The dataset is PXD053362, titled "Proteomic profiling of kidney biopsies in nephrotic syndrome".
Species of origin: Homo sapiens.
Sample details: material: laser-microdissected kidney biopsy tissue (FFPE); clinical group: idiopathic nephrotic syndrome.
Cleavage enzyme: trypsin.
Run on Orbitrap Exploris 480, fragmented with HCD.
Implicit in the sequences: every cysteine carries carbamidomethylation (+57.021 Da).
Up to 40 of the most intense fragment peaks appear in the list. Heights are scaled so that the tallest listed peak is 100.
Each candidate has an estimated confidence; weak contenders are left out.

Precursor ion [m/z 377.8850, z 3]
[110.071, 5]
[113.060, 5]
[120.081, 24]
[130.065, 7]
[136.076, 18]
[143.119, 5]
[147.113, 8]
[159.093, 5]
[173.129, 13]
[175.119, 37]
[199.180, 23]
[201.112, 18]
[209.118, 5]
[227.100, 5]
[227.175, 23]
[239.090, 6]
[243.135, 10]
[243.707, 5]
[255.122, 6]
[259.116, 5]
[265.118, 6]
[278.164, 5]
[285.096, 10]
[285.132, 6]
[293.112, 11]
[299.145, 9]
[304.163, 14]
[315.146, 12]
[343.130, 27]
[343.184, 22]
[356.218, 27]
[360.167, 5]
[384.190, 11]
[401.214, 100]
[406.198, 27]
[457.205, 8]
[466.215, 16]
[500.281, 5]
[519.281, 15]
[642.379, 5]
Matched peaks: 175.119 is y1 +R; 304.163 is y2 +E; 401.214 is y3 +P; 201.112 is y3 2+; 500.281 is y4 +V; 227.175 is b2 +II; 356.218 is b3 +E; 519.281 is b4 +Y; 384.190 is y3-NH3; 199.180 is a2; 227.100 is int PE; 243.135 is int IE; 265.118 is int EY-CO; 293.112 is int EY; 406.198 is int IEY; 136.076 is imm. Y
Suggested sequence: IIEYLVPER
Confidence: 99%
Competing matches: n/a
Modified residues: none
Elemental formula: C53H86N12O15
Cleavages seen: 7 of 8
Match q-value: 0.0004
Source protein: Formimidoyltransferase-cyclodeaminase (FTCD, O95954)
Organism: Homo sapiens
Observed mass: 1130.633 Da
Stretches of unproven order: none